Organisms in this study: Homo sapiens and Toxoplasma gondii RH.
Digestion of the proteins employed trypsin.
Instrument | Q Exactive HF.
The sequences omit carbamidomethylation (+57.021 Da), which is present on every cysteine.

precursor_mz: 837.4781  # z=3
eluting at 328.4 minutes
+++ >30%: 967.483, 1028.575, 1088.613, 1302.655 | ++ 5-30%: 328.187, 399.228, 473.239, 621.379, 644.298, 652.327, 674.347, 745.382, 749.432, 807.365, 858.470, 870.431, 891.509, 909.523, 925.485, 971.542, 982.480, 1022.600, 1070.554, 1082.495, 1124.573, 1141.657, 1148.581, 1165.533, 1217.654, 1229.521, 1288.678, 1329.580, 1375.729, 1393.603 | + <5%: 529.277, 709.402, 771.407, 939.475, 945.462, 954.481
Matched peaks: 621.379 [y5] | 749.432 [y6] | 1088.613 [y9] | 1217.654 [y10] | 1288.678 [y11] | 1375.729 [y12] | 709.402 [b6] | 909.523 [b8] | 1022.600 [b9] | 891.509 [b8-H2O]
Putative peptide: KLCPPLVTLLSAEPEIQYVALR [90%]
Molecular formula: C115H192N28O32S; Backbone bonds with an ion: 9 of 21; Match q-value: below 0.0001; Source protein: AP complex subunit beta (BN1205_090420, B9QK09); Species: Toxoplasma gondii; Stretches of unproven order: K1-L6, V7-T8, P14-I16, Y18-R22
Apparently also in the isolation window: VDIVAINDPFIDLNYM(+15.99)VYM(+15.99)FQYDSTHGK [z=4] - 328.187 [b3] | 529.277 [y5] | 644.298 [y6] | 807.365 [y7] | 1082.495 [y9] | 1229.521 [y10]